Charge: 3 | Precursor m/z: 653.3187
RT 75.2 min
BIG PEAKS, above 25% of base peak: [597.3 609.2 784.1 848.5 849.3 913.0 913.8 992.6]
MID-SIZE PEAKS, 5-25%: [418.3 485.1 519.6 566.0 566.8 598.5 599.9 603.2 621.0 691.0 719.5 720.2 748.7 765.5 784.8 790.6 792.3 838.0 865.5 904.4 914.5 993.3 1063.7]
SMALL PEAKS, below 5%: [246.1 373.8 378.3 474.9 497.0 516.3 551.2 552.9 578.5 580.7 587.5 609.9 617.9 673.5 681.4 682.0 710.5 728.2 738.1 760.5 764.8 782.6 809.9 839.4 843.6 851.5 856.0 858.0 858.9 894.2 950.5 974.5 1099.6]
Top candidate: IQDKLPAVTAREDEEED - firm, 99%
PTMs: none | Molecular formula: C81H132N22O34 | Calculated monoisotopic mass: 1956.9276 Da | Matched intensity: 50% | Backbone bonds with an ion: 8 of 16 | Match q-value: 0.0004 | From protein: A-type potassium channel modulatory protein DPP6 (DPP6, P42659) | Observed mass: 1956.934 Da
Peaks accounted for: b15(2+) at 848.5, b16(2+) at 913.0, b14(2+) at 784.1, b16(3+) at 609.2, y8 at 992.6, b13(2+) at 719.5, b8 at 865.5, b15(3+) at 566.0, b4 at 485.1, b10(2+) at 519.6

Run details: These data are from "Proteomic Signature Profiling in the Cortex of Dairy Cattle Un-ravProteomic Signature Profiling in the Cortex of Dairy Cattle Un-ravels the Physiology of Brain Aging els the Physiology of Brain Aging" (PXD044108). organism=Bos taurus. Recorded for this sample: material: brain cortex; health: healthy; treatment: adult (7-12 years). Proteolysis: trypsin. These are CID spectra acquired on LTQ Orbitrap. The fragment scans are low resolution (about ±0.5 m/z).